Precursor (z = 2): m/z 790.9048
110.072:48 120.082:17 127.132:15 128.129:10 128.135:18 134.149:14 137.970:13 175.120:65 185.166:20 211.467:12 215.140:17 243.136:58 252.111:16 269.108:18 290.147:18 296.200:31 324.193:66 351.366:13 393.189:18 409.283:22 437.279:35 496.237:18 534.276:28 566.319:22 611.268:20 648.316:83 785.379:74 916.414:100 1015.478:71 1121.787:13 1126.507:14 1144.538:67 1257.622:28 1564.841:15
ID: Q[-17.0265]LVLEVMHNLMDR
How sure: leaning
Not ruled out: -
Marked peaks:
* 175.120 = y1
* 290.147 = y2
* 534.276 = y4
* 648.316 = y5
* 785.379 = y6
* 393.189 = y6++
* 916.414 = y7
* 1015.478 = y8
* 1144.538 = y9
* 1257.622 = y10
* 324.193 = b3
* 437.279 = b4
* 566.319 = b5
* 1126.507 = y9-H2O
* 296.200 = a3
* 409.283 = a4
* 215.140 = int. LE-CO
* 243.136 = int. LE
* 252.111 = int. HN
* 269.108 = int. MH
* 496.237 = int. MHNL
* 110.072 = immonium H

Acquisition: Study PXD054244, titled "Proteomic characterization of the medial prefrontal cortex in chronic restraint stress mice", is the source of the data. Sample species: Mus musculus. The sample: material: medial prefrontal cortex. The proteins were cleaved with trypsin. Tandem mass spectra were obtained on Orbitrap Fusion Lumos.